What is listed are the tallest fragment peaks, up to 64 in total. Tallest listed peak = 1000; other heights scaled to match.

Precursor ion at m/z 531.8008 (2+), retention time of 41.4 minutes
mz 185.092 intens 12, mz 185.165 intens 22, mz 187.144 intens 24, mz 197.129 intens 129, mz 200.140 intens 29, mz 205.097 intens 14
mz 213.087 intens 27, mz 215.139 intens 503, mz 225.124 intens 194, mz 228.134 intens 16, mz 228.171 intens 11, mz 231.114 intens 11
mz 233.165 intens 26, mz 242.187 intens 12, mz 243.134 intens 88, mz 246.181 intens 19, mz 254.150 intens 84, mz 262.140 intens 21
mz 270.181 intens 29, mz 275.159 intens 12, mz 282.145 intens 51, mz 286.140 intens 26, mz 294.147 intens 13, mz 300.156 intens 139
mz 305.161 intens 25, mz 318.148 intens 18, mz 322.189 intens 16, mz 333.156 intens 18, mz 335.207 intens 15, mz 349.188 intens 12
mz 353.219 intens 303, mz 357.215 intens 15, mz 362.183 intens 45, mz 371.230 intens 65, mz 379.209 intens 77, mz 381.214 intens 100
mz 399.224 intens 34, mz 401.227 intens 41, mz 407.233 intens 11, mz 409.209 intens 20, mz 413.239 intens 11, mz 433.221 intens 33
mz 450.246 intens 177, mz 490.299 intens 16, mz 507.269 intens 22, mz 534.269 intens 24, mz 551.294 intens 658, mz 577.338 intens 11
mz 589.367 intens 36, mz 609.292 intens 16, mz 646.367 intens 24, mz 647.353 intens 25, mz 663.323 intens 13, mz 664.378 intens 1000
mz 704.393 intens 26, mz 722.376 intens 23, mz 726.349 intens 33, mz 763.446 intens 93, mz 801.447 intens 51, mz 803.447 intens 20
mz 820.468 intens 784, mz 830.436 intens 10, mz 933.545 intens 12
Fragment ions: 205.097 = int GF; 215.139 = a(2)+; 225.124 = b(2)-H2O+; 243.134 = b(2)+; 270.181 = int LGV; 282.145 = b(3)-H2O+; 300.156 = b(3)+; 305.161 = y(2)-NH3+; 322.189 = y(2)+; 362.183 = y(3)-NH3+; 371.230 = a(4)+; 379.209 = y(3)+; 381.214 = b(4)-H2O+; 399.224 = b(4)+; 433.221 = y(4)-NH3+; 450.246 = y(4)+; 534.269 = y(5)-NH3+; 551.294 = y(5)+; 646.367 = y(6)-H2O+; 647.353 = y(6)-NH3+; 664.378 = y(6)+; 763.446 = y(7)+; 803.447 = y(8)-NH3+; 820.468 = y(8)+; 933.545 = y(9)+
Likeliest peptide: ELGVITAGFR - 99%
PTMs: none
Elemental formula: C48H79N13O14
Intensity explained: 78%
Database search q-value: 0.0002
Protein: Transcription termination factor Rho (rho, Q8KFQ8)
Neutral mass: 1061.587 Da

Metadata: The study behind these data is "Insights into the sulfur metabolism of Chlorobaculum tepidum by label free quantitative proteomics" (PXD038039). The sample was sourced from Chlorobaculum tepidum TLS. Conditions of this sample: material: extracellular sulfur globules; time: 20 hours post incubation. Proteins were proteolysed with trypsin. These are HCD spectra.